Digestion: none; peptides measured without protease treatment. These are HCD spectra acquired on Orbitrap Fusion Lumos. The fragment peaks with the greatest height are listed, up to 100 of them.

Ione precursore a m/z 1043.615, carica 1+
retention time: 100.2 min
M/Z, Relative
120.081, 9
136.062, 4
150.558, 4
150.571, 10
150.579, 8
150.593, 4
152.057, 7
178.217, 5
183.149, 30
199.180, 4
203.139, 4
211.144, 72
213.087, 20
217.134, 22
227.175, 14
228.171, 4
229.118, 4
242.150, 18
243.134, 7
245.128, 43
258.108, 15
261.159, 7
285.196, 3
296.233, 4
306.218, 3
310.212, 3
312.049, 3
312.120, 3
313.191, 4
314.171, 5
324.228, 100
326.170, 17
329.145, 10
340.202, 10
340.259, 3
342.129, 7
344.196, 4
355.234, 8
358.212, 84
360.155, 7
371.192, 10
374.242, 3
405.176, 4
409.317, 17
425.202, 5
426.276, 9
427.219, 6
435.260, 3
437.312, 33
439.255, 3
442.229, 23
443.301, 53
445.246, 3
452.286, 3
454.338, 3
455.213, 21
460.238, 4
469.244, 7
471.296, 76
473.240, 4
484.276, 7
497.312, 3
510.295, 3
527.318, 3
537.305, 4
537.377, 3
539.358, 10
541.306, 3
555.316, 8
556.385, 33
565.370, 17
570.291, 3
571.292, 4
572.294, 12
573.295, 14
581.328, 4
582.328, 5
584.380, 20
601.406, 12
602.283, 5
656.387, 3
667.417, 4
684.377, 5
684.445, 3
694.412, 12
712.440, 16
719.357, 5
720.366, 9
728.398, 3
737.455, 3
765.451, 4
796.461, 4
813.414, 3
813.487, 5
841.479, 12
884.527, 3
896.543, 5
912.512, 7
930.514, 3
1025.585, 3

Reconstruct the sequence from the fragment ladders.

The precursor appears at m/z 1043.615 with charge 1+; its neutral mass is 1042.608 Da.

y ladder from the C-terminus, baseline water + proton = 19.018:
y2 203.139: +184.121 = a gap consistent with A + L/I
y4 460.238: +257.099 = a gap consistent with A + W, or E + Q
y 896.543: +436.305 = a gap that this step does not resolve
Beyond the last y ion, up to the whole peptide (MH+): 147.07 = F

b series | from N-terminus | start H+ (1.007):
b2 245.128: +244.121 = a gap consistent with F + P, or L/I + M
b3 358.212: +113.084 = L/I
b4 471.296: +113.084 = L/I
b5 584.380: +113.084 = L/I
b6 712.440: +128.060 = Q
b7 841.479: +129.039 = E
b8 912.512: +71.033 = A
From the final b ion to the whole peptide (MH+ minus water): 113.09 = L/I

The complement of y 896.543 lies 97.05 from b 245.128: P

Peptide matched to the spectrum: FPLLLQEAL, computed mass 1042.606 Da. These steps cannot tell L from I.

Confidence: 0.99
Annotated peaks:
y2	203.139
y4	460.238
y8	896.543
b2	245.128
b3	358.212
b4	471.296
b5	584.380
b6	712.440
b7	841.479
b8	912.512
y3-H2O	314.171
y4-H2O	442.229
y5-H2O	555.316
a2	217.134
a4	443.301
a5	556.385
a6	684.445
a7	813.487
a8	884.527
internal PLL	324.228
internal QEA	329.145
internal LLL	340.259
internal LLQ	355.234
internal LQE	371.192
internal PLLL	437.312
internal LLQE	484.276
internal PLLLQ	565.370
internal PLLLQE	694.412
imm(F)	120.081